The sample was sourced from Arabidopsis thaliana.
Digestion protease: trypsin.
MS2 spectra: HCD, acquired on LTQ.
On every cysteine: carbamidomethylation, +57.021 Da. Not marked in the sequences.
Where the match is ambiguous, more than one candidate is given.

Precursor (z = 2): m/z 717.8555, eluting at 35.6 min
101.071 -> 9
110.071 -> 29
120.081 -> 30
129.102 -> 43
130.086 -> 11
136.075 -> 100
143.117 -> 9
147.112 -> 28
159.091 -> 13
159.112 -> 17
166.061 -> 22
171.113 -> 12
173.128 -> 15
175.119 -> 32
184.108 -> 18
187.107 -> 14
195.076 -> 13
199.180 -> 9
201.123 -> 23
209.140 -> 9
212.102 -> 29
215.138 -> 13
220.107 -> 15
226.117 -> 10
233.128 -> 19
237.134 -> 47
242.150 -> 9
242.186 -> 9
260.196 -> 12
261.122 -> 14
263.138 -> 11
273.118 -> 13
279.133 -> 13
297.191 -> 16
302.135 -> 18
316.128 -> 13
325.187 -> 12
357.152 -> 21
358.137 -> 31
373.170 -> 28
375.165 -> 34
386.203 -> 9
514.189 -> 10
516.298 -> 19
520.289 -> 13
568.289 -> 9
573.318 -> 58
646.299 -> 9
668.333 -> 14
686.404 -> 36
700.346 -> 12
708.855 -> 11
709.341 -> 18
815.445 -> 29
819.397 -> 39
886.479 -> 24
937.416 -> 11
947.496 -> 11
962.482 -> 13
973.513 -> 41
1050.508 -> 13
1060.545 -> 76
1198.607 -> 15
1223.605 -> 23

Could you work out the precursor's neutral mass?
1433.696 Da, from (m/z − 1.00728) × 2.

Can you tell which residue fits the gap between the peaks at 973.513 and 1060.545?
It works out to 87.032, which fits serine (S) (residue mass 87.032).

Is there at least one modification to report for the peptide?
No, nothing to report.

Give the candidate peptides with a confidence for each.
#1 NPYSSAEIGPLMR - firm

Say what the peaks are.
y1 175.119, y4 516.298, y5 573.318, y6 686.404, y7 815.445, y8 886.479, y9 973.513, y10 1060.545, y11 1223.605, b2 212.102, b3 375.165, b2-NH3 195.076, b3-H2O 357.152, b3-NH3 358.137, a2 184.108, precursor-H2O++ 708.855, precursor-NH3++ 709.341, internal IG-CO 143.117, internal IG 171.113, internal PY-CO 233.128, internal PY 261.122, immonium Y 136.075

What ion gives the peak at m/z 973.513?
The peak at m/z 973.513 belongs to y9, i.e. the last 9 residues (SAEIGPLMR), charge 1+.

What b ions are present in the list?
b2 and b3.

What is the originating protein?
Auxin transport protein BIG (BIG, Q9SRU2), residues 4180 to 4192 (shared; other genes: 4).